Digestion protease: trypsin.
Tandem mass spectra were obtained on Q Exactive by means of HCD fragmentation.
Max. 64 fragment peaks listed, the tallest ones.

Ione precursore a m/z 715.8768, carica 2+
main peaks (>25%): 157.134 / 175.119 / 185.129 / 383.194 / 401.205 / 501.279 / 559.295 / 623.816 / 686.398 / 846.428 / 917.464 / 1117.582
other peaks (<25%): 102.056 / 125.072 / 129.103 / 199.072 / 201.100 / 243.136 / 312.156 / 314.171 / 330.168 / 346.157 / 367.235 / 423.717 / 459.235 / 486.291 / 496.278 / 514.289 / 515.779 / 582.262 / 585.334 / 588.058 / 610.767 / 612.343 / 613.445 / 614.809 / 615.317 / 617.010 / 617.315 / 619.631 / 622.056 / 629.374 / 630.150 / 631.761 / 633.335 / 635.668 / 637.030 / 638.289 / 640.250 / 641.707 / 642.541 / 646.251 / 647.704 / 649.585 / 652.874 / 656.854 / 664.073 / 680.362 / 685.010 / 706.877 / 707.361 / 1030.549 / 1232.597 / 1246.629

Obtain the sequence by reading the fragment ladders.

The precursor m/z of 715.8768 at charge 2+ translates to a neutral mass of 1429.739 Da.

y fragments, read from the C-terminus, starting with one water and one proton (19.018):
y1 175.119: +156.101 = R
y 501.279: +326.160 = a gap, left open
y 629.374: +128.095 = K
y 686.398: +57.024 = G
y 846.428: +160.030 = C(+57.02)
y 917.464: +71.036 = A
y 1030.549: +113.085 = L/I
y 1117.582: +87.033 = S
y 1246.629: +129.047 = maybe E
Step from the last y ion to MH+: 184.12 = a gap, perhaps A + L/I

b series | from N-terminus | start H+ (1.007):
b2 185.129: +184.122 = a gap, perhaps A + L/I
b3 314.171: +129.042 = maybe E
b4 401.205: +87.034 = S
b5 514.289: +113.084 = L/I

Combined: [184.122][129.042]SLAC(+57.02)GK[326.160]R. These steps give only the mass of each gap. L stands for leucine or isoleucine, which have the same mass.

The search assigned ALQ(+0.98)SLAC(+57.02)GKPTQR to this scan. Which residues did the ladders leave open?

184.122: AL, 184.121 by calculation
129.042: Q(+0.98), 129.043 by calculation
326.160: PTQ, 326.159 by calculation
Total: 1429.735 Da calculated, 1429.739 Da from the precursor.

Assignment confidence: near certain
Explained peaks:
- a2, 157.134
- y1, 175.119
- b2, 185.129
- internal-LQ(+0.98), 243.136
- internal-LQ(+0.98)S-H2O, 312.156
- b3, 314.171
- internal-LQ(+0.98)S, 330.168
- internal-C(+57.02)GK, 346.157
- b4-H2O, 383.194
- b4, 401.205
- y7(2+), 423.717
- y8(2+), 459.235
- a5, 486.291
- b5-H2O, 496.278
- y4, 501.279
- b5, 514.289
- y9(2+), 515.779
- y10(2+), 559.295
- y5-NH3, 612.343
- y11-H2O(2+), 614.809
- y11(2+), 623.816
- y5, 629.374
- y12(2+), 680.362
- y6, 686.398
- precursor-H2O(2+), 706.877
- precursor-NH3(2+), 707.361
- y7, 846.428
- y8, 917.464
- y9, 1030.549
- y10, 1117.582
- y11, 1246.629